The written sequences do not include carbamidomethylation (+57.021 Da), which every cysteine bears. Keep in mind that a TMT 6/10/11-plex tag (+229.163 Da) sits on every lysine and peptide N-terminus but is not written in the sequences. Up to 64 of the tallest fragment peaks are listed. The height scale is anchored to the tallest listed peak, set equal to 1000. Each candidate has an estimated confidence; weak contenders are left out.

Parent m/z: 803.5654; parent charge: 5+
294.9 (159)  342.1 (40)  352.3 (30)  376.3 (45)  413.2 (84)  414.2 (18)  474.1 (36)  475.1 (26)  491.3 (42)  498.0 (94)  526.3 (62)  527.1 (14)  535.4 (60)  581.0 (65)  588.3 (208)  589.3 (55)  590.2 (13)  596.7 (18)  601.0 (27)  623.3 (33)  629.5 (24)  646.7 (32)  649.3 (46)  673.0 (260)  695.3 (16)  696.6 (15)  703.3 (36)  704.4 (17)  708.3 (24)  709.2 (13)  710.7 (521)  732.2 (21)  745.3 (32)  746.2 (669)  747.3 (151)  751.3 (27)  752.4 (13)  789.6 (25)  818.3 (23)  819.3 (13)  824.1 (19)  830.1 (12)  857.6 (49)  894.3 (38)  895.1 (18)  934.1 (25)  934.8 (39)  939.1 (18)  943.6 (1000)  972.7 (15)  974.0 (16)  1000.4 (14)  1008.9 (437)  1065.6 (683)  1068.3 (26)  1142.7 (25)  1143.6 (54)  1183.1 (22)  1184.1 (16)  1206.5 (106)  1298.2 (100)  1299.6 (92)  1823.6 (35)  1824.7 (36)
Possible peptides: {"MLPHAPGVQMQAIPEDAIPEES[Phospho]GDEDEDDPDK": "99%"}
Cleavages seen: 13 of 31
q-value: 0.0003
Source protein: Histone deacetylase 1 (HDAC1, Q13547)
Location: 372-403
Peak assignments: y14^2+ (943.6) | b12^2+ (746.2) | b11^2+ (710.7) | b17^2+ (1008.9) | y3 (588.3) | y3^2+ (294.9) | y19^2+ (1206.5) | y21^2+ (1298.2) | b9^2+ (581.0) | y3 isotope (589.3) | b9-NH3 (1143.6) | y1 (376.3) | y2 (491.3) | y14-H3PO4^2+ (894.3) | y4 (703.3) | b10^2+ (646.7) | y4^2+ (352.3) | b4 (708.3) | y5 (818.3) | y4 isotope (704.4) | y5 isotope (819.3) | b4 isotope (709.2)

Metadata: Origin (species): Homo sapiens. The sample: strain: HEK293T; material: cells; extract: phosphopeptide enrichment (Fe-NTA); fraction: 5. Proteolysis was carried out with trypsin. Mass spectrometer Orbitrap Fusion Lumos, fragmentation CID. MS2 resolution: low (0.5 m/z tolerance).